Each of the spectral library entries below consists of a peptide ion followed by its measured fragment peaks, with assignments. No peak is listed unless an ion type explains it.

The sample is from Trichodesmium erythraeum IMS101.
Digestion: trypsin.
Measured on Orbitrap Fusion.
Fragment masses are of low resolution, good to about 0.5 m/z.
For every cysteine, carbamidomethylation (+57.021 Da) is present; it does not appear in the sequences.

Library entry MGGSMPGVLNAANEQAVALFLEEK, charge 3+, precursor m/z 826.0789
849.37=100% y_7,
717.30=67% b_8,
778.36=63% y_6,
464.20=60% b_5,
665.34=59% y_5,
850.47=58% y_7 isotope,
948.53=55% y_8,
1019.51=52% y_9,
518.28=51% y_4,
315.15=48% b_4-H2O,
446.18=42% b_5-H2O,
276.15=42% y_2,
129.11=40% y_1-H2O,
949.51=34% y_8 isotope,
147.15=33% y_1,
333.17=32% b_4 or y_5 2+,
405.24=32% y_3,
600.25=28% b_7-H2O,
1020.58=28% y_9 isotope,
387.15=28% y_3-H2O,
930.36=27% y_17 2+
Est. probability: 99%